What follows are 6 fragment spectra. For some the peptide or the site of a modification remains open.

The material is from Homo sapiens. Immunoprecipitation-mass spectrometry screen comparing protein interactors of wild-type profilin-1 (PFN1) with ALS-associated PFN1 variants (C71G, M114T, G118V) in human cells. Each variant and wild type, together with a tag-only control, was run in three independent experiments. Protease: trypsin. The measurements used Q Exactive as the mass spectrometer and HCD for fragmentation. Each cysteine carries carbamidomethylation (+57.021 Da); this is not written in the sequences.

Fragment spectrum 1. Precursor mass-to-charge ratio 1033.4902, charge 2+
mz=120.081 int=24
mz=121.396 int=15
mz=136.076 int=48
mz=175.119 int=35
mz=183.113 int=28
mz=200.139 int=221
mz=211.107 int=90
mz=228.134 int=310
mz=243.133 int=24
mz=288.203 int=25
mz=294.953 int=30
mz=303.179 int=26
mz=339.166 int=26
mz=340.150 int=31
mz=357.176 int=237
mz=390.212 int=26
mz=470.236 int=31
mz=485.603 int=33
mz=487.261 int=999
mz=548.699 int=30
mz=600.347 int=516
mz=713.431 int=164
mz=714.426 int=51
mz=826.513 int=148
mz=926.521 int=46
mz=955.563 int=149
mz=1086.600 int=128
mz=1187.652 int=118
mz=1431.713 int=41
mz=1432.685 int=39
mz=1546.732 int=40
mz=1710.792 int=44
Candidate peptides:
- NLEYDDETMELILPSGAR: 99%
Monoisotopic mass: 2064.9674 Da
Error: -0.7 ppm
Intensity explained: 90%
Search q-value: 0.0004
Protein match: Cytoplasmic 60S subunit biogenesis factor ZNF622 (ZNF622, Q969S3)
Annotated peaks: 487.26 [y5], 600.35 [y6], 228.13 [b2], 357.18 [b3], 200.14 [a2], 713.43 [y7], 955.56 [y9], 826.51 [y8], 1086.60 [y10], 1187.65 [y11], 211.11 [b2-NH3], 136.08 [Y immonium], 1431.71 [y13], 1546.73 [y14], 175.12 [y1], 470.24 [y5-NH3], 340.15 [b3-NH3], 390.21 [y4], 303.18 [y3], 339.17 [b3-H2O], 243.13 [internal LE]

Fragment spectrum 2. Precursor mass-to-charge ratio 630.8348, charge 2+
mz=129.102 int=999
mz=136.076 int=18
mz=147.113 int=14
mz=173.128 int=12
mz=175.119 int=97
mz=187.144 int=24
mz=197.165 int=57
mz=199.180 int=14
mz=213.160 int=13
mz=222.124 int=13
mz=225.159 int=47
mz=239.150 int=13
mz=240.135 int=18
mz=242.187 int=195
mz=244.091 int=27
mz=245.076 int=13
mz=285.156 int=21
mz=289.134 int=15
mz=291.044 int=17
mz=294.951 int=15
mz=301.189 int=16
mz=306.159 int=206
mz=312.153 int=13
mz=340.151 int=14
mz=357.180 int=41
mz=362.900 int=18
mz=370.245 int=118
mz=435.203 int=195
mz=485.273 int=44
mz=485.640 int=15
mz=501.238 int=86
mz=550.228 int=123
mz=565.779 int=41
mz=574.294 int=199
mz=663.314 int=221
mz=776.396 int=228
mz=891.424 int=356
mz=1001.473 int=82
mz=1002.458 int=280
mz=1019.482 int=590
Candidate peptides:
- LKQDILDEMR: 99%
Monoisotopic mass: 1259.6544 Da
Error: +0.5 ppm
Intensity explained: 71%
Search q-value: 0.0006
Protein match: Protein enabled homolog (ENAH, Q8N8S7)
Annotated peaks: 1019.48 [y8], 891.42 [y7], 1002.46 [y8-NH3], 776.40 [y6], 663.31 [y5], 306.16 [y2], 574.29 [y9²⁺], 435.20 [y3], 242.19 [b2], 550.23 [y4], 370.25 [b3], 175.12 [y1], 501.24 [y8-H2O²⁺], 1001.47 [y8-H2O], 225.16 [b2-NH3], 485.27 [b4], 357.18 [internal QDI], 565.78 [y9-NH3²⁺], 244.09 [internal QD], 289.13 [y2-NH3], 245.08 [internal DE]

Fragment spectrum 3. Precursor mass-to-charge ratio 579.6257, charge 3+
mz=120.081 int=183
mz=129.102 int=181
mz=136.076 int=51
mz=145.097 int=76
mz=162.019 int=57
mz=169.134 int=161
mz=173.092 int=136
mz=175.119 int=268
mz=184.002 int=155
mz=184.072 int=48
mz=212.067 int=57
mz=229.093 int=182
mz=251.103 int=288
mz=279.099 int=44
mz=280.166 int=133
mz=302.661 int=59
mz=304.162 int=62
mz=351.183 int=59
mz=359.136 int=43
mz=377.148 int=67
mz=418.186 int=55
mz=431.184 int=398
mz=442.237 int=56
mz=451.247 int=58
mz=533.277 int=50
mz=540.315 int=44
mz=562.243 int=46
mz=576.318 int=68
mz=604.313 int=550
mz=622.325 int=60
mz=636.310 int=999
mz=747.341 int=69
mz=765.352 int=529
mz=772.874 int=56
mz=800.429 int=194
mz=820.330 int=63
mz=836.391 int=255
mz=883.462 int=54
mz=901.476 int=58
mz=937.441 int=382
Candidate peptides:
- KVASM(ox)APVTAEGFQER: 99%
Monoisotopic mass: 1735.8563 Da
Error: -0.6 ppm
Intensity explained: 68%
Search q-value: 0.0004
Protein match: Cytoplasmic 60S subunit biogenesis factor ZNF622 (ZNF622, Q969S3)
Annotated peaks: 636.31 [y5], 604.31 [b6], 765.35 [y6], 937.44 [y8], 175.12 [y1], 836.39 [y7], 800.43 [b8], 120.08 [F immonium], 173.09 [internal TA], 145.10 [internal TA-CO], 747.34 [y6-H2O], 576.32 [a6], 377.15 [internal ASM(ox)A], 304.16 [y2], 302.66 [b6²⁺], 351.18 [b7²⁺], 451.25 [b9²⁺], 901.48 [b9], 772.87 [b15-H2O²⁺], 442.24 [b9-H2O²⁺], 883.46 [b9-H2O], 533.28 [b5], 540.32 [b6-CH4SO]

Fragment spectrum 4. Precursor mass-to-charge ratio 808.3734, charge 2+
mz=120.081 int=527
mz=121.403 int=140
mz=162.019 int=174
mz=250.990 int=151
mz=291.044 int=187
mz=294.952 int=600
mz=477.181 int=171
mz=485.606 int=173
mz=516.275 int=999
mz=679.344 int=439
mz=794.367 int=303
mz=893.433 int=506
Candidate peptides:
- AGFSGGM(ox)VVDYPNSAK: 90%
Monoisotopic mass: 1614.7348 Da
Error: -1.6 ppm
Intensity explained: 63%
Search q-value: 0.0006
Protein match: 18S rRNA (guanine-N(7))-methyltransferase (BUD23, O43709)
Annotated peaks: 516.28 [y5], 120.08 [F immonium], 893.43 [y8], 679.34 [y6], 794.37 [y7]

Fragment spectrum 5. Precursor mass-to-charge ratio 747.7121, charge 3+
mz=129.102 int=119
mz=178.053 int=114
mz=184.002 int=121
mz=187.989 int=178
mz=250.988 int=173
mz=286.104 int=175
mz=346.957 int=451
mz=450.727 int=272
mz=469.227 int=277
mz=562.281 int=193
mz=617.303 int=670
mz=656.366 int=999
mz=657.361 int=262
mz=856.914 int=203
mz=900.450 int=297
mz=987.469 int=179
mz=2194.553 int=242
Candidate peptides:
- YRPEAPGPSVSLSPM(ox)PPSEVK: 60%
Annotated peaks: 656.37 [y6], 617.30 [b5], 900.45 [y8], 469.23 [b9-H2O²⁺], 450.73 [y8²⁺], 562.28 [b11-H2O²⁺], 987.47 [y9], 129.10 [y1-H2O]

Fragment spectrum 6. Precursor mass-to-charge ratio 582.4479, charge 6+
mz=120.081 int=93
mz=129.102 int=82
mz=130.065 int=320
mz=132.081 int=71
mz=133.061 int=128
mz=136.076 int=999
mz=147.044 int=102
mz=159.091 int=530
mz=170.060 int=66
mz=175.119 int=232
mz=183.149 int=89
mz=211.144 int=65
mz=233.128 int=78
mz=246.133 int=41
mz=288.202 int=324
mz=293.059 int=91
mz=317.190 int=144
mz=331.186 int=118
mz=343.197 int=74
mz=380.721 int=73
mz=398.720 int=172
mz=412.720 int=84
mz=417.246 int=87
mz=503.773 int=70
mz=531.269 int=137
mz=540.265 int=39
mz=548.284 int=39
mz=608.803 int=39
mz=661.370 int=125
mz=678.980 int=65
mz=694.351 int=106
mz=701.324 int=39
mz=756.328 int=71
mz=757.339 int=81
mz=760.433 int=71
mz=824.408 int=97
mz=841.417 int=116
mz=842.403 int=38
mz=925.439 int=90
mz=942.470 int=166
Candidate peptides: none found